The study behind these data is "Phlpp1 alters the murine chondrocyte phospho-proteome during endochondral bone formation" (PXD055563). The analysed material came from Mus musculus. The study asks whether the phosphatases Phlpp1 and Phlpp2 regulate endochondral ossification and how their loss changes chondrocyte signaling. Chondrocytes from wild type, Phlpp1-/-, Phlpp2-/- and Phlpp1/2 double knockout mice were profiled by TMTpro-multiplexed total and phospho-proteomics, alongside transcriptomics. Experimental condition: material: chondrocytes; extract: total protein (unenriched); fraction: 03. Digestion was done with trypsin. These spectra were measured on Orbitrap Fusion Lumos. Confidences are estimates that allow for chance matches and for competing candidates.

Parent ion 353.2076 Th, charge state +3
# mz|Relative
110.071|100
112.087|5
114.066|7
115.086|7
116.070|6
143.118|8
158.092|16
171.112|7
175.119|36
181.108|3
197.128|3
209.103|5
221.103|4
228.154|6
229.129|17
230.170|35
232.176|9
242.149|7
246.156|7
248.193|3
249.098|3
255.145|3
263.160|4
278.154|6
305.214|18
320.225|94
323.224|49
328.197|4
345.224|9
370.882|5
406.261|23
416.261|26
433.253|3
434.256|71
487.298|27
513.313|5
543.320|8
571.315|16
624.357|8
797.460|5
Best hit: (tmtpro)-EHAAVAR (prob. 0.99)
Formula: C39[13C]7H77N13[15N]2O13
Error: +0.8 ppm
From protein: CapZ-interacting protein (Rcsd1, Q3UZA1)
Taxon: Mus musculus
Precursor neutral mass: 1056.601 Da
Order not fixed by the main ion series: none
Marked peaks: y_1 (175.12) | y_2 (246.16) | y_3 (345.22) | y_4 (416.26) | y_5 (487.30) | y_6 (624.36) | b_1 (434.26) | b_2 (571.32) | y_1-NH3 (158.09) | y_2-NH3 (229.13) | y_3-NH3 (328.20) | a_1 (406.26) | a_2 (543.32) | internal-AV-CO (143.12) | internal-AV (171.11) | internal-HA-CO (181.11) | internal-HA (209.10) | internal-AAV (242.15) | imm(H) (110.07) | imm(R-NH3) (112.09) | intact tag (305.21)